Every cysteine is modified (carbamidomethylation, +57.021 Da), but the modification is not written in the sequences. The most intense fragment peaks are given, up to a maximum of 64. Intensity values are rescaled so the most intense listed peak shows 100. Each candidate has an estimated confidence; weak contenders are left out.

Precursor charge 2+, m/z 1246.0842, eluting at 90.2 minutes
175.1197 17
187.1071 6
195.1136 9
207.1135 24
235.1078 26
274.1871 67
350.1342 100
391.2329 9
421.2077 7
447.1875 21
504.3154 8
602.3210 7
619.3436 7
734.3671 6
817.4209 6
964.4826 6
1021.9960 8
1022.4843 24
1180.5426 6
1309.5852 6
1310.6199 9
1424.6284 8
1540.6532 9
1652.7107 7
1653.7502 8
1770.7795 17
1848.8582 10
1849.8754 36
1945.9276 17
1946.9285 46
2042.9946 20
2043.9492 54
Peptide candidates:
* SFDVPPPVLDDESEFSQVNDVR (near certain, 99%)
Modifications: none
Molecular formula: C109H163N27O40
Calculated monoisotopic mass: 2490.1551 Da
Matched intensity: 60%
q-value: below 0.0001
Order not shown by the fragments: S1-F2, P7-V8, L9-D10, S13-E14, S16-Q17, V18-D20
Identified fragments:
ion	m/z
y_1	175.12
internal PP	195.11
a_2	207.11
b_2	235.11
y_2	274.19
b_3	350.13
internal VPPP	391.23
internal PPPVL	504.32
y_5	602.32
internal PPPVLD	619.34
y_7	817.42
y_8	964.48
y_18(2+)	1022.00
y_10	1180.54
y_11	1309.59
y_12	1424.63
y_14	1652.71
y_16	1848.86
y_17	1945.93
y_18	2042.99

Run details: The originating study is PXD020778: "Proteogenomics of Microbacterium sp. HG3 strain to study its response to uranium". The sample under study is from Microbacterium sp. Experimental condition: strain: HG3. The digest was prepared with trypsin. Spectrometer: Q Exactive HF.